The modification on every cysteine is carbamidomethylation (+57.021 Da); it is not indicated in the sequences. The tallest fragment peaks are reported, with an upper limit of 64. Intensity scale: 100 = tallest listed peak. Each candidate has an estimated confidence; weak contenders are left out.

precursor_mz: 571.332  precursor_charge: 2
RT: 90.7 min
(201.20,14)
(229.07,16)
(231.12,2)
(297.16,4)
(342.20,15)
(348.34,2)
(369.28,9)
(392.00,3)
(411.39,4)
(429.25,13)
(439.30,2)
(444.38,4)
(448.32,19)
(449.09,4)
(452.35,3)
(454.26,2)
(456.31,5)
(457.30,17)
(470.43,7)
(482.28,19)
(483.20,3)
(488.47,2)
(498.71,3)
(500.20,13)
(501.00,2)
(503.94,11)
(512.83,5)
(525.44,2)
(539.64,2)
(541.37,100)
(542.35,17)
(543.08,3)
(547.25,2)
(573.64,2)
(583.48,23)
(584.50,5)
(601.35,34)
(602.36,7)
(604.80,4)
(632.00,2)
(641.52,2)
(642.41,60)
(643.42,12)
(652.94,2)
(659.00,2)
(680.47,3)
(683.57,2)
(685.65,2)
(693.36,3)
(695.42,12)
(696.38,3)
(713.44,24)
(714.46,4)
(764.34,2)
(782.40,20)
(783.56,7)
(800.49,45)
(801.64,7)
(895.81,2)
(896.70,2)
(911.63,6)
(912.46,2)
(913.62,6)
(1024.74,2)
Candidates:
1. DLLSATPGRLV: confident, 99%
Elemental formula: C50H88N14O16; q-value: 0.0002; Protein match: ATP-dependent RNA helicase ded1 (ded1, O13370); Position in protein: 307-317; Taxon: Schizosaccharomyces pombe
Explained peaks:
(201.20,14) <a2>
(229.07,16) <b2>
(231.12,2) <y2>
(297.16,4) <?>
(342.20,15) <b3>
(348.34,2) <?>
(369.28,9) <y3-18>
(392.00,3) <?>
(411.39,4) <b4-18>
(429.25,13) <b4>
(439.30,2) <?>
(444.38,4) <y4>
(448.32,19) <y9-18^2>
(449.09,4) <?>
(452.35,3) <?>
(454.26,2) <?>
(456.31,5) <?>
(457.30,17) <y9^2>
(470.43,7) <?>
(482.28,19) <b5-18>
(483.20,3) <b5-18 13C>
(488.47,2) <?>
(498.71,3) <?>
(500.20,13) <b5>
(501.00,2) <?>
(503.94,11) <b10-18^2>
(512.83,5) <?>
(525.44,2) <?>
(539.64,2) <?>
(541.37,100) <y5>
(542.35,17) <y5 13C>
(543.08,3) <?>
(547.25,2) <?>
(573.64,2) <?>
(583.48,23) <?>
(584.50,5) <?>
(601.35,34) <b6>
(602.36,7) <b6 13C>
(604.80,4) <?>
(632.00,2) <?>
(641.52,2) <?>
(642.41,60) <y6>
(643.42,12) <y6 13C>
(652.94,2) <?>
(659.00,2) <?>
(680.47,3) <b7-18>
(683.57,2) <?>
(685.65,2) <?>
(693.36,3) <?>
(695.42,12) <y7-18>
(696.38,3) <?>
(713.44,24) <y7>
(714.46,4) <y7 13C>
(764.34,2) <?>
(782.40,20) <y8-18>
(783.56,7) <y8-18 13C>
(800.49,45) <y8>
(801.64,7) <y8 13C>
(895.81,2) <?>
(896.70,2) <?>
(911.63,6) <b9>
(912.46,2) <b9 13C>
(913.62,6) <y9>
(1024.74,2) <b10>

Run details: Sampled organism(s): Schizosaccharomyces pombe OY26. Experimental condition: strain: oy26; material: whole cell lysate; extract: in-gel digest with AspN. The peptides result from digestion with Asp-N. Mass spectrometer LTQ Orbitrap Elite, fragmentation CID. Fragment tolerance: 0.5 m/z.